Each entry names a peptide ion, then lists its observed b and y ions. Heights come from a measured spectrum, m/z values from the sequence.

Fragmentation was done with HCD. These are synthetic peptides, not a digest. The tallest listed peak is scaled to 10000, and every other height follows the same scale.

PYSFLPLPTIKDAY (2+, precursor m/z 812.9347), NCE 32
(182.081 m/z, 700) y1
(253.118 m/z, 200) y2
(261.123 m/z, 5498) b2
(348.155 m/z, 6201) b3
(495.224 m/z, 5801) b4
(496.240 m/z, 4600) y4
(509.284 m/z, 200) y9(2+)
(565.826 m/z, 100) y10(2+)
(608.308 m/z, 4199) b5
(609.324 m/z, 1899) y5
(686.879 m/z, 800) b12(2+)
(705.361 m/z, 1000) b6
(710.372 m/z, 300) y6
(722.398 m/z, 300) b13(2+)
(807.425 m/z, 7598) y7
(818.445 m/z, 1200) b7
(920.509 m/z, 600) y8
(1016.545 m/z, 300) b9
(1017.562 m/z, 10000) y9
(1129.629 m/z, 200) b10
(1130.646 m/z, 1600) y10
(1277.714 m/z, 600) y11
(1364.746 m/z, 1600) y12
(1527.809 m/z, 400) y13

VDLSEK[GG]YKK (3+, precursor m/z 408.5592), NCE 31
(147.113 m/z, 3601) y1
(215.103 m/z, 1801) b2
(275.208 m/z, 1200) y2
(438.271 m/z, 2000) y3
(448.745 m/z, 6001) y6(2+)
(505.287 m/z, 1801) y7(2+)
(562.801 m/z, 2600) y8(2+)
(680.409 m/z, 3799) y4
(809.452 m/z, 2800) y5
(896.484 m/z, 10000) y6

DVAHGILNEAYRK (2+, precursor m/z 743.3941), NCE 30
(215.103 m/z, 1578) b2
(423.199 m/z, 3157) b4
(480.220 m/z, 2106) b5
(532.298 m/z, 526) y9(2+)
(537.314 m/z, 1053) y4
(593.304 m/z, 1578) b6
(600.828 m/z, 8945) y10(2+)
(636.346 m/z, 4736) y11(2+)
(666.357 m/z, 526) y5
(670.341 m/z, 1578) b12(2+)
(685.881 m/z, 1578) y12(2+)
(706.388 m/z, 1053) b7
(780.400 m/z, 2106) y6
(893.484 m/z, 4211) y7
(1006.568 m/z, 1578) y8
(1063.589 m/z, 10000) y9
(1200.648 m/z, 1578) y10
(1271.686 m/z, 526) y11

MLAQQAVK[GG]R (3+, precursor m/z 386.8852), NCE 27
(175.119 m/z, 2400) y1
(245.132 m/z, 3501) b2
(258.666 m/z, 400) y3(2+)
(294.185 m/z, 400) y4(2+)
(316.169 m/z, 1400) b3
(358.214 m/z, 300) y5(2+)
(417.257 m/z, 8398) y2
(422.243 m/z, 800) y6(2+)
(444.228 m/z, 1899) b4
(457.762 m/z, 1400) y7(2+)
(514.304 m/z, 1000) y8(2+)
(516.325 m/z, 10000) y3
(572.286 m/z, 1700) b5
(587.362 m/z, 8901) y4
(643.323 m/z, 500) b6
(715.421 m/z, 7402) y5
(843.480 m/z, 900) y6
(914.517 m/z, 400) y7

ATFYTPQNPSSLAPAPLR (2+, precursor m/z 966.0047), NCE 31
(173.092 m/z, 400) b2
(175.119 m/z, 1000) y1
(320.160 m/z, 600) b3
(385.256 m/z, 1000) y3
(483.224 m/z, 600) b4
(553.346 m/z, 3201) y5
(584.271 m/z, 500) b5
(624.383 m/z, 1801) y6
(674.373 m/z, 1801) y13(2+)
(724.896 m/z, 300) y14(2+)
(737.467 m/z, 300) y7
(824.499 m/z, 700) y8
(911.531 m/z, 400) y9
(1008.584 m/z, 5698) y10
(1122.627 m/z, 1801) y11
(1250.685 m/z, 600) y12
(1347.738 m/z, 10000) y13
(1448.786 m/z, 1200) y14

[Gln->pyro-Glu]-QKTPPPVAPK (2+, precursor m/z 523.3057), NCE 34
(147.113 m/z, 500) y1
(240.134 m/z, 5698) b2
(244.166 m/z, 3301) y2
(256.166 m/z, 200) y5(2+)
(304.692 m/z, 1500) y6(2+)
(315.203 m/z, 1400) y3
(341.182 m/z, 5801) b3
(353.218 m/z, 7402) y7(2+)
(403.742 m/z, 500) y8(2+)
(414.271 m/z, 100) y4
(438.235 m/z, 700) b4
(511.324 m/z, 2400) y5
(535.287 m/z, 200) b5
(608.377 m/z, 6899) y6
(705.429 m/z, 10000) y7
(731.409 m/z, 200) b7
(802.446 m/z, 500) b8
(806.477 m/z, 1899) y8